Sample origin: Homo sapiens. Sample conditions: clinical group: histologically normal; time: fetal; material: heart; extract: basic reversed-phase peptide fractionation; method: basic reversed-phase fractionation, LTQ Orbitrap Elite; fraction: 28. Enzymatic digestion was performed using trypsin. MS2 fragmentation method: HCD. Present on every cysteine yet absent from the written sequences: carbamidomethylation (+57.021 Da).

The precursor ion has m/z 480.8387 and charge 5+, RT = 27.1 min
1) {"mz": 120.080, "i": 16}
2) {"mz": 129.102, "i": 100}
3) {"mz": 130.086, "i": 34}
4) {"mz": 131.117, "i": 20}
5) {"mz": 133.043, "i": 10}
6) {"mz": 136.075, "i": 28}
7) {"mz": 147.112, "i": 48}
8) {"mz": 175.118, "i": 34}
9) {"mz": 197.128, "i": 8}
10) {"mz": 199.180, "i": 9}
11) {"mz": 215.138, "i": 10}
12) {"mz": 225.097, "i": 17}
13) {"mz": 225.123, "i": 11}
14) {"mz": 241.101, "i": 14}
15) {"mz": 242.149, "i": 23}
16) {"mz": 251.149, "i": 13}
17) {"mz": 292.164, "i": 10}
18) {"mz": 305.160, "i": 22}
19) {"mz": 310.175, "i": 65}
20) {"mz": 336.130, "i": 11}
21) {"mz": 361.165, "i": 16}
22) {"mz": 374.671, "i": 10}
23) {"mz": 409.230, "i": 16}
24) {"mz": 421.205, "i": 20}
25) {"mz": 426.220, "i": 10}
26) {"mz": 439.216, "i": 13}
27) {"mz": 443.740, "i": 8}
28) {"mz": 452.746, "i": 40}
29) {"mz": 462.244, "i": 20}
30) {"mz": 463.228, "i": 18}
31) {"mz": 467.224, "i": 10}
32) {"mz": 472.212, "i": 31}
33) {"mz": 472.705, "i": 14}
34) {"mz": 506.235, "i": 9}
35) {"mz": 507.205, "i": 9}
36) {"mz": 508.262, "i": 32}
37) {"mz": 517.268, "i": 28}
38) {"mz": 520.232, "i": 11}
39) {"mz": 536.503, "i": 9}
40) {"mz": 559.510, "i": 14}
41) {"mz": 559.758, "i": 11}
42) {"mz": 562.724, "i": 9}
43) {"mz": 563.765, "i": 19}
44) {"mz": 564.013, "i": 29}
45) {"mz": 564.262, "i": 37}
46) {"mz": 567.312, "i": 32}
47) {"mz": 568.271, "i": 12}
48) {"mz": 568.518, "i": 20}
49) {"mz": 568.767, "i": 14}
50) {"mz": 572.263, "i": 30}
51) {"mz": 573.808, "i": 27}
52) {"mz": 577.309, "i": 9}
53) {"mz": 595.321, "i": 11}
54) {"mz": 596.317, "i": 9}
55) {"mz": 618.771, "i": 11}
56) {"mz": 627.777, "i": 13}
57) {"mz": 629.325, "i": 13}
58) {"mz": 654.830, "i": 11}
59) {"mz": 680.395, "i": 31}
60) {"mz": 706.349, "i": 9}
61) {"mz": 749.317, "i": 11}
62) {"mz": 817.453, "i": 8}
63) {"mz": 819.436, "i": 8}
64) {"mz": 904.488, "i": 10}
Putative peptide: LQDKQEHCSQLESHLKEYK
ID confidence: 99%
PTMs: only the fixed ones | Elemental formula: C102H162N30O35S | Calculated mass: 2399.1540 Da | Bond coverage: 11 of 18 | Protein match: Early endosome antigen 1 (EEA1, Q15075) | Residues: 697-715 | Species: Homo sapiens | Measured neutral mass: 2399.157 Da
Peak identities: 129.102 y(1)-H2O, 130.086 y(1)-NH3, 133.043 immonium C(cam), 136.075 immonium Y, 147.112 y(1), 225.097 int. SH, 225.123 b(2)-NH3, 242.149 b(2), 251.149 int. HL, 292.164 y(2)-H2O, 310.175 y(2), 409.230 y(6) 2+, 421.205 y(3)-H2O, 439.216 y(3), 443.740 y(7)-H2O 2+, 452.746 y(7) 2+, 467.224 int. LESH, 508.262 y(8)-H2O 2+, 517.268 y(8) 2+, 520.232 b(8) 2+, 567.312 y(4), 573.808 y(9) 2+, 595.321 b(5)-H2O, 618.771 b(10)-H2O 2+, 627.777 b(10) 2+, 629.325 y(10)-NH3 2+, 680.395 y(5), 817.453 y(6), 904.488 y(7)